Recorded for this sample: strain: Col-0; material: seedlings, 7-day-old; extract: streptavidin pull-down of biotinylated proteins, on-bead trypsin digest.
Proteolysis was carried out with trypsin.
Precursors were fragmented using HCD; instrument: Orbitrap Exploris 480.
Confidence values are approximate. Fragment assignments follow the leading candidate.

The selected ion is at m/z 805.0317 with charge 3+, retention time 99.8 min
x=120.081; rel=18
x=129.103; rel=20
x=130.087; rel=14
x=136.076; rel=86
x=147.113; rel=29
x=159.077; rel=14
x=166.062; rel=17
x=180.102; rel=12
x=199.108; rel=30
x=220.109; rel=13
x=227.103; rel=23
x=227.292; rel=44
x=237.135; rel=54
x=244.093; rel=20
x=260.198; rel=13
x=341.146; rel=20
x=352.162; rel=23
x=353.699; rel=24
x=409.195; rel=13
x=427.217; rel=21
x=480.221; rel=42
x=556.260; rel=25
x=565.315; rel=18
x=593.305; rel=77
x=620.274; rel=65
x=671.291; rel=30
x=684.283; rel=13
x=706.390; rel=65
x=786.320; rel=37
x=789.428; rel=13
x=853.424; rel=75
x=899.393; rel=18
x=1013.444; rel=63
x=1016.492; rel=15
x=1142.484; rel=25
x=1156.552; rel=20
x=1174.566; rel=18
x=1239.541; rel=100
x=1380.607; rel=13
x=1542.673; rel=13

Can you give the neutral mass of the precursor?
2412.073 Da, which is the difference m/z − 1.00728 multiplied by 3.

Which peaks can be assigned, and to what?
147.113	y1 +K
260.198	y2 +L
409.195	y3 +C(+45.99)
556.260	y4 +F
671.291	y5 +D
786.320	y6 +D
1013.444	y8 +NL
1142.484	y9 +E
1239.541	y10 +P
620.274	y10²⁺
237.135	b2 +VH
352.162	b3 +D
480.221	b4 +Q
593.305	b5 +I
706.390	b6 +L
353.699	b6²⁺
853.424	b7 +M(+15.99)
427.217	b7²⁺
1016.492	b8 +Y
1174.566	b10 +GT
129.103	y1-H2O
130.087	y1-NH3
1542.673	y13-H2O
789.428	b7-CH4SO
1156.552	b10-H2O
565.315	a5
159.077	int(GT)
199.108	int(TP)
227.103	int(PE)
244.093	int(DQ)
341.146	int(PEN)
684.283	int(PENLDD)
120.081	Imm-F
136.076	Imm-Y

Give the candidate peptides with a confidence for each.
VHDQILM(+15.99)YGTPENLDDFC(+45.99)LK - 99%

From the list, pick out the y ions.
y1, y2, y3, y4, y5, y6, y8, y9 and y10.

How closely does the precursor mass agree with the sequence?
Error in ppm: -2.8 (calculated m/z 805.0339).

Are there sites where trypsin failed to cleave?
It has none.

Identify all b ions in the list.
b2, b3, b4, b5, b6, b7, b8 and b10.